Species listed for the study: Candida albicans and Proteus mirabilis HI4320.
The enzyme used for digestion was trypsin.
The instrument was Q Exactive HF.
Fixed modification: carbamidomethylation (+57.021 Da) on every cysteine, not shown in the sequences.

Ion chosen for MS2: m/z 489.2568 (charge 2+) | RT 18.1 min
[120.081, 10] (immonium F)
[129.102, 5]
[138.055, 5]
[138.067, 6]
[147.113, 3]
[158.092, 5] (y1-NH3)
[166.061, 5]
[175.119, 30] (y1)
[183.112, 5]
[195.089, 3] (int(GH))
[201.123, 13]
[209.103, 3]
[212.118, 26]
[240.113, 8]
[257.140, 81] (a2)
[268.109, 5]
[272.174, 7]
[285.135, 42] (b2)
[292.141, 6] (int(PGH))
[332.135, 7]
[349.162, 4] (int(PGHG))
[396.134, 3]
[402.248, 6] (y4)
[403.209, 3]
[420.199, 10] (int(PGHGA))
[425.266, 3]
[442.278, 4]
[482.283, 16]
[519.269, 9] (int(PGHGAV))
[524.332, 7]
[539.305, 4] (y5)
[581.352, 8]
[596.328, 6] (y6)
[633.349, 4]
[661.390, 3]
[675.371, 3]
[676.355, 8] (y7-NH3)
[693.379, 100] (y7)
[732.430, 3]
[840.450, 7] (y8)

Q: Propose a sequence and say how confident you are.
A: HFPGHGAVR
ID confidence: 99%
Could also be: none

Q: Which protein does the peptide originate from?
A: Beta-hexosaminidase (nagZ, B4EVE7, Proteus mirabilis), residues 164 to 172.

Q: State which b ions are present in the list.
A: b2.

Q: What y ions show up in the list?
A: y1, y4, y5, y6, y7 and y8.

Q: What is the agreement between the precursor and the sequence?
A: The computed m/z is 489.2568; the error is therefore -0.1 ppm.